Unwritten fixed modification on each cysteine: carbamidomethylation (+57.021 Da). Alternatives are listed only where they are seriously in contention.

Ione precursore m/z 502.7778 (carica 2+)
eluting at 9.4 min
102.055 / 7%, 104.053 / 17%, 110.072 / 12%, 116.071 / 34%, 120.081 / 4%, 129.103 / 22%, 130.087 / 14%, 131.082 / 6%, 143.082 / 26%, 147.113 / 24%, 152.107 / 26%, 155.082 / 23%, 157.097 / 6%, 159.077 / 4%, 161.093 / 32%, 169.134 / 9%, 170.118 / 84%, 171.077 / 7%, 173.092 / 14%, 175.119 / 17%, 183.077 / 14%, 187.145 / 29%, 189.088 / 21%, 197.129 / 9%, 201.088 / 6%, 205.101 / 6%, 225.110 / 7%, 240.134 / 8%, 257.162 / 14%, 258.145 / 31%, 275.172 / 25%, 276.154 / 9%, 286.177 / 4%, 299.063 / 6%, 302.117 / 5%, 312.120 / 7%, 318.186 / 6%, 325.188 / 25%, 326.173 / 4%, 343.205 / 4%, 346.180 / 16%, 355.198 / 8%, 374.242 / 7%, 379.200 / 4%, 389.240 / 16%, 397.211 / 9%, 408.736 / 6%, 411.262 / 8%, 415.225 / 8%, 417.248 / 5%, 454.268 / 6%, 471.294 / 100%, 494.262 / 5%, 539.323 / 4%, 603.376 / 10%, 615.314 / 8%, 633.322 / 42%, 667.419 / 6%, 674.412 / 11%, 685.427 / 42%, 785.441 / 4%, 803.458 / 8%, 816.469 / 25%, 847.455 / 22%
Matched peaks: {"147.113": "y1 +K", "275.172": "y2 +Q", "374.242": "y3 +V", "471.294": "y4 +P", "685.427": "y5 +K(hib)", "816.469": "y6 +M", "408.736": "y6++", "189.088": "b2 +ST", "129.103": "y1-H2O", "130.087": "y1-NH3", "257.162": "y2-H2O", "258.145": "y2-NH3", "454.268": "y4-NH3", "171.077": "b2-H2O", "302.117": "b3-H2O", "161.093": "a2", "494.262": "prec-NH3++", "325.188": "int. PVQ", "411.262": "int. K(hib)PV", "539.323": "int. K(hib)PVQ", "104.053": "imm M"}
Call: STMK(hib)PVQK - very likely
Chemical formula: C43H77N11O14S | Theoretical neutral mass: 1003.5372 Da | Share of listed intensity explained: 44% | Bonds covered: 6 of 7 | Protein: Endoplasmic reticulum chaperone BiP (Hspa5, P20029) | Residues whose order the peaks leave open: S1-T2

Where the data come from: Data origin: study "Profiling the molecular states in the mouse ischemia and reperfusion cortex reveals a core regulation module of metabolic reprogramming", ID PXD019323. Biological source: Mus musculus. Enzyme used for proteolysis: trypsin. Mass spectrometer: Q Exactive Plus. Fragmentation method: HCD.